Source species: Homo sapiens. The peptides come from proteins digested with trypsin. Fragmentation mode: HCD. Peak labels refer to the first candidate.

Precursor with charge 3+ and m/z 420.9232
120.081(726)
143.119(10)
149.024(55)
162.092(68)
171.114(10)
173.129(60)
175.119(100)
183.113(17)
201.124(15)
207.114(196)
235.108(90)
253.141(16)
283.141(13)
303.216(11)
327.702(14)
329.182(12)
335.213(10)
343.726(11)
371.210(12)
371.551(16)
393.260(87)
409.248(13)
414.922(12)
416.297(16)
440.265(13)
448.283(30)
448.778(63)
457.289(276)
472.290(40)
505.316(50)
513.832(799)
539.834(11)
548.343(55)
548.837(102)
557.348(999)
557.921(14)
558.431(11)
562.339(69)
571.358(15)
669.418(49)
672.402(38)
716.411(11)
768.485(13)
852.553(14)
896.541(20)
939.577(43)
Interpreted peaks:
175.119 y1 +R
303.216 y2 +K
343.726 y5++ +NIR
393.260 y6++ +V
457.289 y7++ +Q
513.832 y8++ +L
557.348 y9++ +S
235.108 b2 +FS
669.418 y5-NH3
335.213 y5-NH3++
768.485 y6-NH3
896.541 y7-NH3
448.778 y7-NH3++
505.316 y8-NH3++
548.343 y9-H2O++
548.837 y9-NH3++
207.114 a2
414.922 precursor-H2O+++
173.129 internal SL-CO
183.113 internal SL-H2O
201.124 internal SL
329.182 internal SLQ
120.081 imm. F
Proposed sequence: FSLQVNIRKR (prob. 0.99)
Mods: none
Molecular formula: C56H97N19O14
Monoisotopic mass: 1259.7462 Da
Explained intensity: 87%
Protein match: Seipin (BSCL2, Q96G97)
Measured neutral mass: 1259.748 Da
Residues the ladder does not order: N6-R8